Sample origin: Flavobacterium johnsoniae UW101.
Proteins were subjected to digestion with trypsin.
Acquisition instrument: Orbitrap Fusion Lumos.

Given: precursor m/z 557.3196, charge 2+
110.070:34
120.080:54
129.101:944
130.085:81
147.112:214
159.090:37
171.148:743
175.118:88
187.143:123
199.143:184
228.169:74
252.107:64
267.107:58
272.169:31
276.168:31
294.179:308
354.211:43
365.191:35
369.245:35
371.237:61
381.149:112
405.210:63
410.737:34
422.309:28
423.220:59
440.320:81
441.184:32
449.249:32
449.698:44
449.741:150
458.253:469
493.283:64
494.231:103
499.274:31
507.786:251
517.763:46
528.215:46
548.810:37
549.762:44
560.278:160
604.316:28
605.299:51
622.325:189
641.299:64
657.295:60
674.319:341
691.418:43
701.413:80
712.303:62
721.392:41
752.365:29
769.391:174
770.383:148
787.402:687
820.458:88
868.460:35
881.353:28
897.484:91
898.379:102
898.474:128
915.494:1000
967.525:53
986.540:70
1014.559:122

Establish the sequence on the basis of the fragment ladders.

A neutral mass of 1112.625 Da follows from the precursor at m/z 557.3196 with charge 2+.

y ladder from the C-terminus, baseline water + proton = 19.018:
y1 147.112: +128.094 = K
y2 294.179: +147.067 = F
y3 423.220: +129.041 = E
y4 560.278: +137.058 = H
y5 674.319: +114.041 = N
y6 787.402: +113.083 = L/I
y7 915.494: +128.092 = K
y8 1014.559: +99.065 = V
Beyond the last y ion, up to the whole peptide (MH+): 99.07 = V

The b series is read from the N-terminus and starts from a proton (1.007):
b2 199.143: +198.136 = a gap consistent with V + V
b4 440.320: +241.177 = a gap that may be K + L/I (this step gives no order)
b6 691.418: +251.098 = a gap that may be H + N (this step gives no order)
b7 820.458: +129.040 = E
b8 967.525: +147.067 = F
What remains between the final b ion and the whole peptide (MH+, less water)? 128.10 = K

Peptide match VVKINHEFK; calc. mass 1112.634 Da. Telling L from I takes more than these masses.

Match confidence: firm
Ions assigned: y1 147.112, y2 294.179, y3 423.220, y4 560.278, y5 674.319, y6 787.402, y7 915.494, y7++ 458.253, y8 1014.559, y8++ 507.786, b2 199.143, b4 440.320, b6 691.418, b7 820.458, b7++ 410.737, b8 967.525, y1-H2O 129.101, y1-NH3 130.085, y2-H2O 276.168, y3-H2O 405.210, y5-NH3 657.295, y6-H2O 769.391, y6-NH3 770.383, y7-H2O 897.484, y7-NH3 898.474, y7-H2O++ 449.249, y7-NH3++ 449.741, y8-NH3++ 499.274, b4-H2O 422.309, a2 171.148, precursor-NH3++ 548.810, int VK 228.169, int NH 252.107, int HE 267.107, int INH 365.191, int NHE 381.149, int KINH 493.283, int INHE 494.231, int NHEF 528.215, imm H 110.070, imm F 120.080